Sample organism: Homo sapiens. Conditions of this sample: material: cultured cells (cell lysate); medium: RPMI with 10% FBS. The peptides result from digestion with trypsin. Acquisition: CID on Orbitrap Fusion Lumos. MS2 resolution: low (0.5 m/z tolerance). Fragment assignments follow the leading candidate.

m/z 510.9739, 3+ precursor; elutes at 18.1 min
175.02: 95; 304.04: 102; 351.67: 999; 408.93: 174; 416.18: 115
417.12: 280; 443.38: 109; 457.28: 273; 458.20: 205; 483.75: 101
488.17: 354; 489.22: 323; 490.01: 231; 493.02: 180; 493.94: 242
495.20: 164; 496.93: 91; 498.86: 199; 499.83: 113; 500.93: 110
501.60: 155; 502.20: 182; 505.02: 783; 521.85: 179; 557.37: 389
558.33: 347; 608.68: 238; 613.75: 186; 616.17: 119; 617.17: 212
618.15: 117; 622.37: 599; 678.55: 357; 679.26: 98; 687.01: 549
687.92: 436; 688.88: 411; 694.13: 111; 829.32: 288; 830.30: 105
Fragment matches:
175.02,y(1) +R
416.18,y(3) +QL
616.17,y(5) +AE
829.32,y(7) +NV
351.67,b(2)(2+) +(+229.16)-K(+229.16)D
408.93,b(3)(2+) +N
493.94,b(5)(2+) +VA
622.37,b(7)(2+) +EQ
679.26,b(8)(2+) +L
505.02,p-18(3+)
830.30,y(7) isotope
Leading candidate: (+229.16)-K(+229.16)DNVAEQLR
Probability: 99%
Molecular formula: C60[13C]8H117N17[15N]2O20 | Calculated monoisotopic mass: 1529.8931 Da | Precursor mass error: +4.4 ppm | Protein: Prostaglandin reductase 2 (PTGR2, Q8N8N7) | Neutral mass: 1529.900 Da | Stretches of unproven order: K1-D2